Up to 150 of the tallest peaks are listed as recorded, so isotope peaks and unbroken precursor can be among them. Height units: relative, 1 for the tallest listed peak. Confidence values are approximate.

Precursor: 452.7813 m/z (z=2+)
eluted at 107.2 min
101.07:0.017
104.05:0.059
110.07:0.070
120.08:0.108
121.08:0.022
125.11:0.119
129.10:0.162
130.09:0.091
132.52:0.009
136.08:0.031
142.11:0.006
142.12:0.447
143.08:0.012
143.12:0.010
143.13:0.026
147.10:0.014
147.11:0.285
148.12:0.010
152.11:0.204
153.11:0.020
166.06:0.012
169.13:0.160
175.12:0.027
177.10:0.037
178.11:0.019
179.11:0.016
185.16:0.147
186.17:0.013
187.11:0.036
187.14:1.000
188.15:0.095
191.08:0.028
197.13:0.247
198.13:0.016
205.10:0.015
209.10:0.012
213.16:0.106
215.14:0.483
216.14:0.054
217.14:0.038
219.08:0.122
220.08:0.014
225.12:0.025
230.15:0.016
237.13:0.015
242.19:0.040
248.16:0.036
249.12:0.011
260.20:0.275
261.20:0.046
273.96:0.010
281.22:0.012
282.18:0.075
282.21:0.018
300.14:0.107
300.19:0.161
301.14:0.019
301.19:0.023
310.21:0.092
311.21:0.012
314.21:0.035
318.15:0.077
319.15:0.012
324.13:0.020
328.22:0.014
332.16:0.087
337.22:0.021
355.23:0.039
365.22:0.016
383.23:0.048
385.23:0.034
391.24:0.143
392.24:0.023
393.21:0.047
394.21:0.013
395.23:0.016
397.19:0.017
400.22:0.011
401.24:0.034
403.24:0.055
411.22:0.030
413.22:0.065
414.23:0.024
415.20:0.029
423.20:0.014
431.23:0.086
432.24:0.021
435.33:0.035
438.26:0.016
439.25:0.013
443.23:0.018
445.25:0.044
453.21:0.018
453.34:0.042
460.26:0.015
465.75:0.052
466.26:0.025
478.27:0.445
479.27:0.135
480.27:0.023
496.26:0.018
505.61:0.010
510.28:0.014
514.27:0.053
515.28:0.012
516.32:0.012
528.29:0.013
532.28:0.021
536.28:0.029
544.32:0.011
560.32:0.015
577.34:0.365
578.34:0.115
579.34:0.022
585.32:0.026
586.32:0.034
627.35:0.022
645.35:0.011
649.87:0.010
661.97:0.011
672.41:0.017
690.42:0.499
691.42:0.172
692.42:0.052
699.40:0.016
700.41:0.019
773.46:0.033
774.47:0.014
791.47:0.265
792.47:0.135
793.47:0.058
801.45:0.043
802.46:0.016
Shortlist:
1. LTLVSMLK: very high
Formula: C41H77N9O11S
Theoretical neutral mass: 903.5463 Da
Error: +1.9 ppm
Matched intensity: 70%
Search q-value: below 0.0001
Taxon: Chlamydomonas reinhardtii
Neutral mass: 903.548 Da
Stretches of unproven order: none
Fragment matches:
104.05 → immonium M
129.10 → y1-H2O
130.09 → y1-NH3
147.11 → y1
148.12 → y1 13C
185.16 → internal-LV-CO
186.17 → internal-LV-CO 13C
187.11 → internal-VS
187.14 → a2
188.15 → a2 13C
191.08 → internal-SM-CO
197.13 → b2-H2O
198.13 → b2-H2O 13C
213.16 → internal-LV
215.14 → b2
216.14 → b2 13C
219.08 → internal-SM
220.08 → internal-SM 13C
242.19 → y2-H2O
260.20 → y2
261.20 → y2 13C
282.18 → internal-LVS-H2O
300.14 → internal-VSM-H2O
300.19 → internal-LVS
301.14 → internal-VSM-H2O 13C
301.19 → internal-LVS 13C
310.21 → b3-H2O
311.21 → b3-H2O 13C
314.21 → internal-TLV
318.15 → internal-VSM
319.15 → internal-VSM 13C
328.22 → b3
332.16 → internal-SML
391.24 → y3
392.24 → y3 13C
401.24 → internal-TLVS
431.23 → internal-LVSM
432.24 → internal-LVSM 13C
460.26 → y4-H2O
478.27 → y4
479.27 → y4 13C
480.27 → y4 13C2
560.32 → y5-NH3
577.34 → y5
578.34 → y5 13C
579.34 → y5 13C2
627.35 → b6-H2O
672.41 → y6-H2O
690.42 → y6
691.42 → y6 13C
773.46 → y7-H2O
774.47 → y7-H2O 13C
791.47 → y7
792.47 → y7 13C

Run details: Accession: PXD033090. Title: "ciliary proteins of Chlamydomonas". The biological material was derived from Chlamydomonas reinhardtii. The sample: strain: 21gr (CC-1690, mt+); genotype: wild type; material: cilia. Digest: trypsin. Fragmentation by HCD; spectra measured on Q Exactive HF.